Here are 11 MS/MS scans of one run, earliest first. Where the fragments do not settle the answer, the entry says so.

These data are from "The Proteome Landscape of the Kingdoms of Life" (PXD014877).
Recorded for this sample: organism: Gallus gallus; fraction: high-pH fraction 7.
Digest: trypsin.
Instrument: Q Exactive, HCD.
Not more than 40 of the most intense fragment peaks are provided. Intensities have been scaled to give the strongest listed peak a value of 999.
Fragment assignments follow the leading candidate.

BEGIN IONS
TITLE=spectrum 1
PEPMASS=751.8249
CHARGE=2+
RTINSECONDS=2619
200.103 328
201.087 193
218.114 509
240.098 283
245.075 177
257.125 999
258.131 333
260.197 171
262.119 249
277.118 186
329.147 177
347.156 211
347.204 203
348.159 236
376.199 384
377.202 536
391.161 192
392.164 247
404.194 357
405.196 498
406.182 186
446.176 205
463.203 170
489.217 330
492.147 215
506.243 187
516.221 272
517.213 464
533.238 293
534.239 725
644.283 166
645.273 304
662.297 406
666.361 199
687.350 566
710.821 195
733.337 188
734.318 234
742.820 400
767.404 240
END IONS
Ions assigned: 347.204: y3 +ATR | 666.361: y6 +GYV | 767.404: y7 +T | 742.820: p-H2O^2
Candidate sequences:
1) QTDDEM(ox)TGYVATR [0.90]
Calculated monoisotopic mass: 1501.6355 Da | Bond coverage: 3 of 12

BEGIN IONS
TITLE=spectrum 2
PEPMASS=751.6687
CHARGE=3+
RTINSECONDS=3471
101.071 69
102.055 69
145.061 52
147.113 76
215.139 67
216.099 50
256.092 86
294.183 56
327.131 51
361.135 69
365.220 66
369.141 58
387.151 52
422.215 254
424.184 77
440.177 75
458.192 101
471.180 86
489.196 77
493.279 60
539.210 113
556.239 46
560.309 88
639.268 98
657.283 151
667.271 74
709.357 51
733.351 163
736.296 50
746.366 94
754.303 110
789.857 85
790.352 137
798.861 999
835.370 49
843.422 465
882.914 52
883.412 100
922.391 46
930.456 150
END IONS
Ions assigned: 147.113: y1 +K | 560.309: y5 | 746.366: y7 +GE | 843.422: y8 +P | 422.215: y8^2 | 930.456: y9 +S | 798.861: y15^2 | 882.914: y17^2 +PA | 145.061: b2 +GS | 361.135: b4 +ES | 489.196: b5 +Q | 657.283: b7 +PA | 789.857: y15-H2O^2 | 790.352: y15-NH3^2 | 256.092: b3-H2O | 471.180: b5-H2O | 639.268: b7-H2O | 216.099: int. SQ | 327.131: int. PND | 424.184: int. PPND | 539.210: int. PPNDD | 667.271: int. PPNDDQ | 101.071: Q immonium | 102.055: E immonium | 883.412: y17^2 iso1
Candidate sequences:
1) GSESQPAPPNDDQSPGEGENLK [0.90]
Calculated monoisotopic mass: 2251.9829 Da | Bond coverage: 9 of 21 | Source protein: Synuclein alpha interacting protein (SNCAIP, A0A8V0X1S5)

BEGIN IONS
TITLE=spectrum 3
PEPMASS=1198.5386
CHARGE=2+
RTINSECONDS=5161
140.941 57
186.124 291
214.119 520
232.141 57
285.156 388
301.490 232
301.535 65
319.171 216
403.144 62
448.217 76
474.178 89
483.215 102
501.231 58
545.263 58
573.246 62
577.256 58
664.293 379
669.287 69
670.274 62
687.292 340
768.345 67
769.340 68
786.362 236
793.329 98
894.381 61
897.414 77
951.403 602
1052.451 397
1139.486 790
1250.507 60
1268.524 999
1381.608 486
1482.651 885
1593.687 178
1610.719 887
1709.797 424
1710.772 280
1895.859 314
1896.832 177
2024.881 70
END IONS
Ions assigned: 232.141: y2 +GR | 319.171: y3 +S | 448.217: y4 +E | 577.256: y5 +E | 664.293: y6 +S | 793.329: y7 +E | 894.381: y8 +T | 951.403: y9 +G | 1052.451: y10 +T | 1139.486: y11 +S | 1268.524: y12 +E | 1381.608: y13 +L | 1482.651: y14 +T | 1610.719: y15 +Q | 1709.797: y16 +V | 1895.859: y18 +GE | 2024.881: y19 +E | 214.119: b2 +NV | 285.156: b3 +A | 501.231: b5 +SE | 687.292: b7 +GE | 786.362: b8 +V | 1250.507: y12-H2O | 1593.687: y15-NH3 | 483.215: b5-H2O | 669.287: b7-H2O | 670.274: b7-NH3 | 768.345: b8-H2O | 769.340: b8-NH3 | 186.124: a2 | 403.144: int. SEGE
Candidate sequences:
1) NVASEGEVQTLESTGTESEESGR [0.99]
Calculated monoisotopic mass: 2395.0623 Da | Bond coverage: 19 of 22 | Source protein: Zinc finger transcription factor Trps1 (TRPS1, A0A8V0Y0P5)

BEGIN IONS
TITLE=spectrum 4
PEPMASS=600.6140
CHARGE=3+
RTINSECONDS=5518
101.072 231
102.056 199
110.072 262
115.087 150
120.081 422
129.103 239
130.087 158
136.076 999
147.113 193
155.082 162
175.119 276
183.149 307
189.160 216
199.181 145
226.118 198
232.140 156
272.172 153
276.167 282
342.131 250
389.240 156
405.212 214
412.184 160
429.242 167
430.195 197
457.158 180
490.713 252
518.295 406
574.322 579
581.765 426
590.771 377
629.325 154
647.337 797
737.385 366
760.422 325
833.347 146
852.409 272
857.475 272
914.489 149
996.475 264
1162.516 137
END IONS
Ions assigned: 175.119: y1 +R | 276.167: y2 +T | 405.212: y3 +E | 518.295: y4 +L | 647.337: y5 +E | 760.422: y6 +I | 857.475: y7 +P | 429.242: y7^2 | 914.489: y8 +G | 430.195: b4 | 629.325: y5-H2O | 342.131: b3-NH3 | 412.184: b4-H2O | 101.072: a1 | 457.158: int. PDED | 102.056: E immonium
Candidate sequences:
1) QETAPDEDGPIELETR [0.99]
Calculated monoisotopic mass: 1798.8221 Da | Bond coverage: 9 of 15 | Source protein: E3 ubiquitin-protein ligase Arkadia N-terminal domain-containing protein (CZH18ORF25, A0A8V0YG14)

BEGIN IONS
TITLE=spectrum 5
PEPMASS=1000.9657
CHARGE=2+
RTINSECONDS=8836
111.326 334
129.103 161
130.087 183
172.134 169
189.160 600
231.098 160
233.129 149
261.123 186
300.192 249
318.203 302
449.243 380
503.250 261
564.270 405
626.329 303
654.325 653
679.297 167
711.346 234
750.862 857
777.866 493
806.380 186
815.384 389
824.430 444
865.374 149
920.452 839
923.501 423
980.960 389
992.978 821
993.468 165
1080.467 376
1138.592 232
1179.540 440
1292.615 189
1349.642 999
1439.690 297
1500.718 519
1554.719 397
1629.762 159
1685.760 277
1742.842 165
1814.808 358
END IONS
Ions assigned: 1629.762: y12 | 815.384: y12^2 | 1742.842: y13 +L | 806.380: y12-H2O^2 | 1138.592: b9-H2O | 231.098: a2
Candidate sequences:
1) EELLC(cam)LKRNHEEDC(cam)R [0.60]
2) anything else [0.40]

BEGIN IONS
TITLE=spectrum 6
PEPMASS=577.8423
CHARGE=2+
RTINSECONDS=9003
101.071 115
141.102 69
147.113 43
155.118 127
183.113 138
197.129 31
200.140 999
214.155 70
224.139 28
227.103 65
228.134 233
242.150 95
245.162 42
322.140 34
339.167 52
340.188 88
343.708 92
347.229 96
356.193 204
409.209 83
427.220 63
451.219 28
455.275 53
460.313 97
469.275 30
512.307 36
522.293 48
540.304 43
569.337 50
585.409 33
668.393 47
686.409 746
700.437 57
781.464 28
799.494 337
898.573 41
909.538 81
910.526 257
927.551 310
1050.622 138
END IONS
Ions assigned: 147.113: y1 +K | 347.229: y3 +SL | 460.313: y4 +L | 686.409: y6 +PE | 343.708: y6^2 | 799.494: y7 +L | 927.551: y8 +Q | 228.134: b2 +NI | 356.193: b3 +Q | 469.275: b4 +L | 668.393: y6-H2O | 909.538: y8-H2O | 910.526: y8-NH3 | 455.275: y8-H2O^2 | 512.307: y9-NH3^2 | 339.167: b3-NH3 | 200.140: a2 | 214.155: int. IQ-CO | 227.103: int. PE | 242.150: int. IQ | 340.188: int. LPE | 427.220: int. PELS | 540.304: int. PELSL | 101.071: Q immonium
Candidate sequences:
1) NIQLPELSLK [0.99]
Calculated monoisotopic mass: 1153.6707 Da | Bond coverage: 6 of 9 | Source protein: Leucine rich pentatricopeptide repeat containing (LRPPRC, A0A8V0ZKH6)

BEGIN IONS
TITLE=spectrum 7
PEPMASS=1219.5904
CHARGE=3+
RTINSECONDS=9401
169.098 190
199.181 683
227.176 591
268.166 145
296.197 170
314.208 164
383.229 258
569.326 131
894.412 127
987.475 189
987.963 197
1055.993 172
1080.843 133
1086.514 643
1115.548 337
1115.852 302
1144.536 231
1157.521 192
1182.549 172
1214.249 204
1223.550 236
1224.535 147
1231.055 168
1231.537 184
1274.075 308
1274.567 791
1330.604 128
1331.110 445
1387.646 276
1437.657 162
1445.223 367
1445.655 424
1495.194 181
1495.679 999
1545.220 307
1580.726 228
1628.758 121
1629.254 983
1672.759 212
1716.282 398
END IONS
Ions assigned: 894.412: y9 | 1223.550: y12 +AEE | 1437.657: y14 +TI | 987.475: y19^2 | 1055.993: y20^2 +H | 1274.075: y24^2 | 1330.604: y25^2 +I | 1495.194: y28^2 +TDL | 1628.758: y31^2 +PAV | 227.176: b2 +LL | 314.208: b3 +S | 569.326: b6 +SPA | 296.197: b3-H2O | 383.229: b4-H2O | 199.181: a2 | 268.166: int. PAV | 1274.567: y24^2 iso1
Candidate sequences:
1) LLSSPAVTDLISFSDHPQSSHTIAEESSSAAEQSK [0.90]
Calculated monoisotopic mass: 3655.7489 Da | Bond coverage: 12 of 34 | Source protein: DENN domain containing 4C (DENND4C, A0A8V0YX50)

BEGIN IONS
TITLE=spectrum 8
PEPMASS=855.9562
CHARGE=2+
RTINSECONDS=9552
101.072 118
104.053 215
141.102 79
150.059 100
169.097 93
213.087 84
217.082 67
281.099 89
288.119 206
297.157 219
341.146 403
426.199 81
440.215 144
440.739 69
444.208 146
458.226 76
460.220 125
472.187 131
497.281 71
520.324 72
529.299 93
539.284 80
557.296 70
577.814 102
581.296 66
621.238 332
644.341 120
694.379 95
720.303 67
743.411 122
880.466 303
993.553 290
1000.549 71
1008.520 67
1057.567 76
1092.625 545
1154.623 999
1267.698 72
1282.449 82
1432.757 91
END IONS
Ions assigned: 1000.549: y8 | 1057.567: y9 +G | 1154.623: y10 +P | 577.814: y10^2 | 1267.698: y11 +L | 444.208: b5 | 557.296: b6 +L | 1008.520: b11 | 426.199: b5-H2O | 539.284: b6-H2O | 529.299: a6 | 288.119: int. SEA | 581.296: int. PGPSLE | 101.072: Q immonium
Candidate sequences:
1) GVSEALPGPSLELWQK [0.90]
Calculated monoisotopic mass: 1709.8988 Da | Bond coverage: 5 of 15 | Source protein: ADP-ribosylation factor-like protein 6-interacting protein 4 (ARL6IP4, Q5F4A9)

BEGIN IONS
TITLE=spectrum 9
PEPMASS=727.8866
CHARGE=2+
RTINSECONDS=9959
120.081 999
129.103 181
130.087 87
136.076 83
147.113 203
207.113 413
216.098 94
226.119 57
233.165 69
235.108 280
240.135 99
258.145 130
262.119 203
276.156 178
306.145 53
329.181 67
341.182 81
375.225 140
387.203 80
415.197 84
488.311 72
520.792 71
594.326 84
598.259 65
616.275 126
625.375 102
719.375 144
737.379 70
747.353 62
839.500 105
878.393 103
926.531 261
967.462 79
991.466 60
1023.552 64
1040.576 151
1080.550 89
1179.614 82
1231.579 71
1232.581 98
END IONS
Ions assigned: 147.113: y1 +K | 276.156: y2 +E | 375.225: y3 +V | 488.311: y4 +I | 839.500: y7 +LTH | 926.531: y8 +S | 1040.576: y9 +N | 520.792: y9^2 | 594.326: y10^2 +F | 415.197: b4 | 616.275: b6 +NS | 967.462: b9 +LTH | 1080.550: b10 +I | 1179.614: b11 +V | 129.103: y1-H2O | 130.087: y1-NH3 | 258.145: y2-H2O | 1023.552: y9-NH3 | 598.259: b6-H2O | 240.135: a3 | 387.203: a4 | 719.375: p-NH3^2 | 262.119: int. FN | 120.081: F immonium
Candidate sequences:
1) (pyro)-QGVFNSLTHIVEK [0.99]
Calculated monoisotopic mass: 1453.7565 Da | Bond coverage: 8 of 12 | Source protein: Integrator complex subunit 3 (INTS3, A0A8V1AI04)

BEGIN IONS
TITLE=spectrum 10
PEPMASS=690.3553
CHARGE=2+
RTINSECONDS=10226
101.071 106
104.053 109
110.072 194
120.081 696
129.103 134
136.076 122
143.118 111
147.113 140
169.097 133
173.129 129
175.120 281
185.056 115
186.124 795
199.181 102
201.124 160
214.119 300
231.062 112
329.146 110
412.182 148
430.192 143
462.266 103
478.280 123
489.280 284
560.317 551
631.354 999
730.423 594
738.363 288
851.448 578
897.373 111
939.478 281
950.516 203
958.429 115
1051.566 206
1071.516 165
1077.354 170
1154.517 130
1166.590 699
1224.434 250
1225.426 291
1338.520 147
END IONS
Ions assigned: 175.120: y1 +R | 478.280: y4 +FGV | 738.363: y6 +ME | 851.448: y7 +L | 950.516: y8 +V | 1051.566: y9 +T | 1166.590: y10 +D | 214.119: b2 +NV | 329.146: b3 +D | 430.192: b4 +T | 412.182: b4-H2O | 186.124: a2 | 173.129: int. TV-CO | 201.124: int. TV | 104.053: M immonium | 120.081: F immonium
Candidate sequences:
1) NVDTVLMEFGVR [0.99]
Calculated monoisotopic mass: 1378.6915 Da | Bond coverage: 7 of 11 | Source protein: Exocyst complex component 5 (EXOC5, A0A8V0YTI8)
Likely interfering peptide: DDDSNFHMDFIVAASNLR [z=3] - 231.062: b2 | 489.280: y4 | 560.317: y5 | 631.354: y6 | 730.423: y7 | 1224.434: b10

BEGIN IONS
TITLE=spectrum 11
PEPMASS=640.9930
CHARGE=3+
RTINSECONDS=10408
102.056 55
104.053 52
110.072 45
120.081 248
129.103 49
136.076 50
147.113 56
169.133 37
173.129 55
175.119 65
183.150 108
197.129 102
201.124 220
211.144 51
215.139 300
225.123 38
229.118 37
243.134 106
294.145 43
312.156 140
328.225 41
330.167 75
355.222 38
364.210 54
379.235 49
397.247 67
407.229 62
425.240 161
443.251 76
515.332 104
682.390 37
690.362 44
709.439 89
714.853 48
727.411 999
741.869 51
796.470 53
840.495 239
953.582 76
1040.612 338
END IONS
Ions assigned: 147.113: y1 +K | 682.390: y6 | 741.869: y14^2 | 229.118: b2 +DL | 129.103: y1-H2O | 201.124: a2 | 102.056: E immonium | 104.053: M immonium | 110.072: H immonium
Candidate sequences:
1) DLPLGPADAM(ox)ELADHLVK [0.60]
2) anything else [0.40]
Likely interfering peptide: EISLLPDNLLR [z=2] - 175.119: y1 | 243.134: b2 | 330.167: b3 | 443.251: b4 | 515.332: y4 | 727.411: y6 | 840.495: y7 | 953.582: y8 | 1040.612: y9